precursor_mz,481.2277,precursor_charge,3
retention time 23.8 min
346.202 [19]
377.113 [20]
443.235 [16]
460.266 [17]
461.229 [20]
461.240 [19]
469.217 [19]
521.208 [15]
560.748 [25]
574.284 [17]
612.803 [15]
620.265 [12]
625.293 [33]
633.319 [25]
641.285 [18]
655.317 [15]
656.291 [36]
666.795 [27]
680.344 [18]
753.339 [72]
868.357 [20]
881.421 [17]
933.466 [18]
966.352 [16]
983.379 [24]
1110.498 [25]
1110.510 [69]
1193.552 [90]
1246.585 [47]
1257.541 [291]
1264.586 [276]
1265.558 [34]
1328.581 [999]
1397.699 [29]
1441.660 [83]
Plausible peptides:
* IAM(ox)NDKEYDQAK | secure, 99%
PTMs: oxidation on M3
Chemical formula: C60H96N16O23S
Share of listed intensity explained: 77%
Neutral mass: 1440.661 Da
Residues the ladder does not order: N4-D5, E7-Y8, Q10-K12
Ions assigned:
346.20,y3+
461.24,y4+
753.34,y6+
881.42,y7+
1110.51,y9+
1257.54,y10+
1328.58,y11+
620.27,y10-H2O++
1264.59,y11-CH4SO+
656.29,y11-NH3++
1441.66,precursor+
377.11,int. M(ox)ND

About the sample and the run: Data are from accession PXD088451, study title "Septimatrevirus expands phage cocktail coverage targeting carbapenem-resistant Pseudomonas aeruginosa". The proteins were cleaved with trypsin. What were the spectra measured on? timsTOF HT.